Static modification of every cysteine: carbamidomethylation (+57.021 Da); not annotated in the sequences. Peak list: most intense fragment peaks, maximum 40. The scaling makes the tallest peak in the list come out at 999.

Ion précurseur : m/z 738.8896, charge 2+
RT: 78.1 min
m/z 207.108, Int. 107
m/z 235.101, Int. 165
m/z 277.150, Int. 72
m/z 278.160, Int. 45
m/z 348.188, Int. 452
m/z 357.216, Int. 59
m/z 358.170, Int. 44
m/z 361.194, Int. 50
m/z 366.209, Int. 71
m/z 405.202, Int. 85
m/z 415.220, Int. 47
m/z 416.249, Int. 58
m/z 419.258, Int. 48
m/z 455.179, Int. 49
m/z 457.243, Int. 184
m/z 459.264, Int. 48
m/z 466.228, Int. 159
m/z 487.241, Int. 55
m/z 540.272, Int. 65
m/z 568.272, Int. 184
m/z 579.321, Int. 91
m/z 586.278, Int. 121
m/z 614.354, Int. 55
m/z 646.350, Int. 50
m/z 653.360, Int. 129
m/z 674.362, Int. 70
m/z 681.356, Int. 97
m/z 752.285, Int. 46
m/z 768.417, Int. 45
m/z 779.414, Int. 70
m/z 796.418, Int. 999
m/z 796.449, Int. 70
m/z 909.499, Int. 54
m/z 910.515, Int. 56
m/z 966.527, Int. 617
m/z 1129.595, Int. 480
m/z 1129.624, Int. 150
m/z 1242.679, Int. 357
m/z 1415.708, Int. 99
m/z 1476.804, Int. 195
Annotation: no ion series assigned
First choice: unassigned
Observed mass: 1475.765 Da

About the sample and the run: The proteins had been digested by trypsin.